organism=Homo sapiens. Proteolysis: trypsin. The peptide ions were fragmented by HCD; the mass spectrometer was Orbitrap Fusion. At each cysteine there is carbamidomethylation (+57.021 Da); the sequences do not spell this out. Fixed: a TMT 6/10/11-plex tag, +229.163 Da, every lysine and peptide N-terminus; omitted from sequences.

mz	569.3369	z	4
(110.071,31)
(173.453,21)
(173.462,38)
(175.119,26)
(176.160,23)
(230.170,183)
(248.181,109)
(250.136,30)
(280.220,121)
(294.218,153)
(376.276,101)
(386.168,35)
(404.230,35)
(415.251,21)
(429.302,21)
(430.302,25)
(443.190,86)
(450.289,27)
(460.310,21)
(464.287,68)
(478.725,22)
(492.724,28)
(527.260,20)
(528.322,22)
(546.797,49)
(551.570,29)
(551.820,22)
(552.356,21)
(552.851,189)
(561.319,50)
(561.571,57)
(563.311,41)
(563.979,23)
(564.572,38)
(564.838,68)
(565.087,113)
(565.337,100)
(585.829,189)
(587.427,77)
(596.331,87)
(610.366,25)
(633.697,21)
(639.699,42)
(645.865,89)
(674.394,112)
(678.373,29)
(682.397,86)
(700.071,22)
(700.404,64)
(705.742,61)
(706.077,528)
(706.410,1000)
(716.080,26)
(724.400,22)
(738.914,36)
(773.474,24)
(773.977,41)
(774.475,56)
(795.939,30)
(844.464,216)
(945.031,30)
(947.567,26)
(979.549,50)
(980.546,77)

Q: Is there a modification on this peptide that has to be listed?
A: None to report.

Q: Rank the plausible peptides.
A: KPNEGADGQWKK
Posterior probability: 0.90

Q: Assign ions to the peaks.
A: 376.28 y1, 460.31 y3^2+, 552.85 y5^2+, 610.37 y6^2+, 674.39 y8^2+, 738.91 y9^2+, 795.94 y10^2+, 844.46 y11^2+, 563.31 y11^3+, 587.43 b1, 294.22 b1^2+, 464.29 b4^2+, 528.32 b6^2+, 585.83 b7^2+, 678.37 b9^2+, 633.70 b11^3+, 564.84 p-18^4+, 565.09 p-17^4+, 230.17 tag ion, 565.34 p-17^4+ isotope

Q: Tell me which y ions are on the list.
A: y1, y3, y5, y6, y8, y9, y10 and y11.

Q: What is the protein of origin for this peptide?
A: SERPINE1 mRNA-binding protein 1 (SERBP1, Q8NC51), residues 310 to 321.

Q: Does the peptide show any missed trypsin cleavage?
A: n = 1; after K11.

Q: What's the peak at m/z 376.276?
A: The peak at m/z 376.276 is the ion y1, which here means the last residue (K), charge 1+.